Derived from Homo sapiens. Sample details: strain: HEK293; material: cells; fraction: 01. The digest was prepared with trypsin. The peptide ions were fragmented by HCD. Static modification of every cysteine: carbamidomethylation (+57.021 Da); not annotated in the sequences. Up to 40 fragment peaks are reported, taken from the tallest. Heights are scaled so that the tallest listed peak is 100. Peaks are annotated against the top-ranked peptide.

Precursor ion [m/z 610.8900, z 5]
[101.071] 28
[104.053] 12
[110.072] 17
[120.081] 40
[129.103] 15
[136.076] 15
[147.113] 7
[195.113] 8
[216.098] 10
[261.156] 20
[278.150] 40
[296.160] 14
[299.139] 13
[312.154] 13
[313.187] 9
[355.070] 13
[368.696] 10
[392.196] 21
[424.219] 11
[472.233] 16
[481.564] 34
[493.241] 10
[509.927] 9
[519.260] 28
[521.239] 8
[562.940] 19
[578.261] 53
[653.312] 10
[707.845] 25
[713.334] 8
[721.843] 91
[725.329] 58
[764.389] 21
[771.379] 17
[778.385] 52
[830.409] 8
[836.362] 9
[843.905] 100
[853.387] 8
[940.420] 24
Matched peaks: y1 147.113 | y3 261.156 | y4 392.196 | y5 521.239 | y6 578.261 | y7 725.329 | y8 853.387 | y9 940.420 | b5(2+) 312.154 | b6(2+) 368.696 | b12(2+) 653.312 | b13(2+) 721.843 | b13(3+) 481.564 | b14(2+) 778.385 | b14(3+) 519.260 | b15(2+) 843.905 | b15(3+) 562.940 | y1-H2O 129.103 | y8-NH3 836.362 | b13-NH3(2+) 713.334 | int PP 195.113 | int SQ 216.098 | int PPT-H2O 278.150 | int PPT 296.160 | immonium Q 101.071 | immonium M 104.053 | immonium H 110.072 | immonium F 120.081
Match: HRSNQLFNGHGGHIMPPTQ(+0.98)SQFGEMGGK, low, 60%; else HRSNQLFNGHGGHIMPPTQSQFGEMGGK picked at isotope +1, low, 40%
The extra dalton could be deamidation or an isotope peak.
From protein: Eukaryotic translation initiation factor 4 gamma 2 (EIF4G2, P78344)
Location: 401-428
Protein's organism: Homo sapiens
Measured neutral mass: 3049.414 Da